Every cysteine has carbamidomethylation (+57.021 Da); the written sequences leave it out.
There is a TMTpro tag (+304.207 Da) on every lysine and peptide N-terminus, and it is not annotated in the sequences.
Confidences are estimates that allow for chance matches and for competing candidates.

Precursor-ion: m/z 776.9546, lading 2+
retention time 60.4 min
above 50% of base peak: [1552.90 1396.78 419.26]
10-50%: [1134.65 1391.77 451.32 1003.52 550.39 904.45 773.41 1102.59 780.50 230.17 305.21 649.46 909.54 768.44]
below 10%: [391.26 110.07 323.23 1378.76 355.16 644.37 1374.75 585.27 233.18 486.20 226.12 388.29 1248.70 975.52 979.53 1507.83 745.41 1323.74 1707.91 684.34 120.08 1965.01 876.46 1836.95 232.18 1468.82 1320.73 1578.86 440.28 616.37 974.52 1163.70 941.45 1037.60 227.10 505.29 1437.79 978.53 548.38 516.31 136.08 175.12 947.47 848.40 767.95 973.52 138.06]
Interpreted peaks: 451.32 [y1] | 550.39 [y2] | 649.46 [y3] | 780.50 [y4] | 909.54 [y5] | 1037.60 [y6] | 1134.65 [y7] | 419.26 [b1] | 516.31 [b2] | 644.37 [b3] | 773.41 [b4] | 904.45 [b5] | 1003.52 [b6] | 1102.59 [b7] | 391.26 [a1] | 616.37 [a3] | 745.41 [a4] | 876.46 [a5] | 975.52 [a6] | 767.95 [precursor-H2O^2] | 768.44 [precursor-NH3^2] | 1552.90 [precursor] | 226.12 [int PQ] | 355.16 [int PQE] | 486.20 [int PQEM] | 585.27 [int PQEMV] | 684.34 [int PQEMVV] | 305.21 [tag ion]
Best match: NPQEMVVK
ID confidence: firm, 99%
Elemental formula: C56[13C]14H119N13[15N]4O19S | Precursor error: +0.4 ppm | Matched intensity: 65% | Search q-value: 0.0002 | Protein match: Thyroid hormone receptor interactor 4 (Trip4, A0ABK0LWZ7) | Protein positions: 698-705 | Stretches of unproven order: none

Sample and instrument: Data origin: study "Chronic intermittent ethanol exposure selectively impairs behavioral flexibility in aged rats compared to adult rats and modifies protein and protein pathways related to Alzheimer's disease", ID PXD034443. The sample material stems from Rattus norvegicus. Sample conditions: material: hippocampus; time: young adult (8 weeks old at start); tmt mix: ethanol gavage and water gavage rats; fraction: 3. Enzyme used for proteolysis: trypsin. The instrument in this experiment was Q Exactive HF.